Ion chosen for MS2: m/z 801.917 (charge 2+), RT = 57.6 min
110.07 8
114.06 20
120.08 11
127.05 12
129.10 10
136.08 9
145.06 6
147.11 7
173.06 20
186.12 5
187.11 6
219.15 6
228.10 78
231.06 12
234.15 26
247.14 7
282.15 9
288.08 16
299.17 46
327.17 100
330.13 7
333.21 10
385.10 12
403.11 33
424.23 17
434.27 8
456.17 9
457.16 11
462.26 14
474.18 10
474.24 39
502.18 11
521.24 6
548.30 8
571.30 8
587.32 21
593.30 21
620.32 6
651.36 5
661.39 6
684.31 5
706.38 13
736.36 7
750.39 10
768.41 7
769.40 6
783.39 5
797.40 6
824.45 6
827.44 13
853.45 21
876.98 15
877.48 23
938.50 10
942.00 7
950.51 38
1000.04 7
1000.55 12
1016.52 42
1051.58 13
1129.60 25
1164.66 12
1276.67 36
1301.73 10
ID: (ac)-ANVFIYFIMEVSK [0.99]
Bonds covered: 12 of 12; Protein: N-acetyllactosaminide beta-1,3-N-acetylglucosaminyltransferase 2 (B3GNT2, Q9NY97); Species: Homo sapiens; Observed mass: 1601.819 Da
Explained peaks:
110.07 8 = n/a
114.06 20 = b1
120.08 11 = F immonium
127.05 12 = n/a
129.10 10 = y1-18
136.08 9 = Y immonium
145.06 6 = n/a
147.11 7 = y1
173.06 20 = n/a
186.12 5 = n/a
187.11 6 = internal VS
219.15 6 = internal VF-28
228.10 78 = b2
231.06 12 = n/a
234.15 26 = y2
247.14 7 = internal VF
282.15 9 = n/a
288.08 16 = n/a
299.17 46 = a3
327.17 100 = b3
330.13 7 = n/a
333.21 10 = y3
385.10 12 = n/a
403.11 33 = n/a
424.23 17 = internal FIY
434.27 8 = n/a
456.17 9 = n/a
457.16 11 = n/a
462.26 14 = y4
474.18 10 = n/a
474.24 39 = b4
502.18 11 = n/a
521.24 6 = internal FIME
548.30 8 = n/a
571.30 8 = n/a
587.32 21 = b5
593.30 21 = y5
620.32 6 = n/a
651.36 5 = n/a
661.39 6 = n/a
684.31 5 = n/a
706.38 13 = y6
736.36 7 = n/a
750.39 10 = b6
768.41 7 = n/a
769.40 6 = n/a
783.39 5 = n/a
797.40 6 = n/a
824.45 6 = n/a
827.44 13 = n/a
853.45 21 = y7
876.98 15 = n/a
877.48 23 = n/a
938.50 10 = n/a
942.00 7 = n/a
950.51 38 = n/a
1000.04 7 = n/a
1000.55 12 = n/a
1016.52 42 = y8
1051.58 13 = n/a
1129.60 25 = y9
1164.66 12 = n/a
1276.67 36 = y10
1301.73 10 = n/a

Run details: Organism of origin: Homo sapiens. How were the ions fragmented? By HCD.